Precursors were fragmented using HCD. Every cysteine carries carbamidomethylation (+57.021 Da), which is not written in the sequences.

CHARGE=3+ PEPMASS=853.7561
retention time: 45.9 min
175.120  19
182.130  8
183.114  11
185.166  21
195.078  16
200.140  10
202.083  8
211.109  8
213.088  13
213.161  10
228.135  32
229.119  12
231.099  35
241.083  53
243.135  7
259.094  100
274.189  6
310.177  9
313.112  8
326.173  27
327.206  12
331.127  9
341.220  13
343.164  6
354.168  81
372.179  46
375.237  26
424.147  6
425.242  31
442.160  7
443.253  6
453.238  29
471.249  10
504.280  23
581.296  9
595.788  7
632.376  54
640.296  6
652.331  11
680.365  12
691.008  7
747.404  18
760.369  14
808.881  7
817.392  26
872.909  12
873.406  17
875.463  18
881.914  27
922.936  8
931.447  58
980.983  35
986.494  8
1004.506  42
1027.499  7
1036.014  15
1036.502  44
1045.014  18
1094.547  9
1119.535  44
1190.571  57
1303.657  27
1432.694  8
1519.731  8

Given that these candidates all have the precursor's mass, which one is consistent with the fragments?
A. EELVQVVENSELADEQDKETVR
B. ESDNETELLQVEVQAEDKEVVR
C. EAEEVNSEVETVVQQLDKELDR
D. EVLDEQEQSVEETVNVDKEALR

Option A. Series b and y, matched ions: 25 for A, 2 for B, 1 for C and 3 for D.

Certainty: 99%
Peak identities: 175.120 -> y1, 185.166 -> int(LV-CO), 200.140 -> int(VQ-CO), 202.083 -> int(NS), 211.109 -> int(VE-H2O), 213.161 -> int(LV), 228.135 -> int(VQ), 229.119 -> int(VE), 231.099 -> a2, 241.083 -> b2-H2O, 243.135 -> int(EL), 259.094 -> b2, 274.189 -> y2, 327.206 -> int(VQV), 331.127 -> int(ENS), 341.220 -> int(LVQ), 343.164 -> int(VEN), 354.168 -> b3-H2O, 372.179 -> b3, 375.237 -> y3, 443.253 -> a4, 453.238 -> b4-H2O, 471.249 -> b4, 504.280 -> y4, 581.296 -> b5-H2O, 595.788 -> y10++, 632.376 -> y5, 652.331 -> y11++, 680.365 -> b6-H2O, 747.404 -> y6, 760.369 -> y13++, 808.881 -> y14-NH3++, 817.392 -> y14++, 872.909 -> y15-H2O++, 873.406 -> y15-NH3++, 875.463 -> y7, 881.914 -> y15++, 922.936 -> y16-NH3++, 931.447 -> y16++, 980.983 -> y17++, 986.494 -> y8-H2O, 1004.506 -> y8, 1036.014 -> y18-H2O++, 1036.502 -> y18-NH3++, 1045.014 -> y18++, 1094.547 -> y19++, 1119.535 -> y9, 1190.571 -> y10, 1303.657 -> y11, 1432.694 -> y12, 1519.731 -> y13